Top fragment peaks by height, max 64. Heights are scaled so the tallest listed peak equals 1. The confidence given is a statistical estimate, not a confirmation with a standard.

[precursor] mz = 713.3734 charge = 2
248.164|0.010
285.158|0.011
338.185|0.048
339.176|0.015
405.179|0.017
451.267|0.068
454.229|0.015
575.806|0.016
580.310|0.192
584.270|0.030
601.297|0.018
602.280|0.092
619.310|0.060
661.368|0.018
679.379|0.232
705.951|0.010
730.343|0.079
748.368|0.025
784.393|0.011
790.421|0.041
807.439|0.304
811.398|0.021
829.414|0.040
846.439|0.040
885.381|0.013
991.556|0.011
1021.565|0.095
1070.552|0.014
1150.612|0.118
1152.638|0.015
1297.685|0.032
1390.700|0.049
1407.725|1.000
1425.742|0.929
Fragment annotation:
  338.185 y2 +YR
  451.267 y3 +L
  580.310 y4 +E
  679.379 y5 +V
  807.439 y6 +Q
  1021.565 y7 +K(+86.04)
  1150.612 y8 +E
  575.806 y8++
  1297.685 y9 +F
  405.179 b3 +QFE
  619.310 b4 +K(+86.04)
  846.439 b6 +QV
  661.368 y5-H2O
  601.297 b4-H2O
  602.280 b4-NH3
  730.343 b5-NH3
  829.414 b6-NH3
  1070.552 b8-H2O
  1425.742 prec
Putative peptide: QFEK(+86.04)QVELYR - 90%
Modified residues: hydroxyisobutyrylation on K4; Chemical formula: C65H100N16O20; Precursor mass error: +1.6 ppm; Bond coverage: 8 of 9; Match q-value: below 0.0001; Source protein: Cytoplasmic dynein 1 heavy chain 1 (Dync1h1, Q9JHU4); Measured neutral mass: 1424.732 Da; Residues the ladder does not order: Y9-R10

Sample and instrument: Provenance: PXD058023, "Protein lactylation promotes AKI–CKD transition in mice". Sample source (organism): Mus musculus. Conditions of this sample: material: kidney. Peptides were generated by digestion with trypsin. Instrument = timsTOF Pro. The software merged each recognised isotope cluster into one peak at charge 1.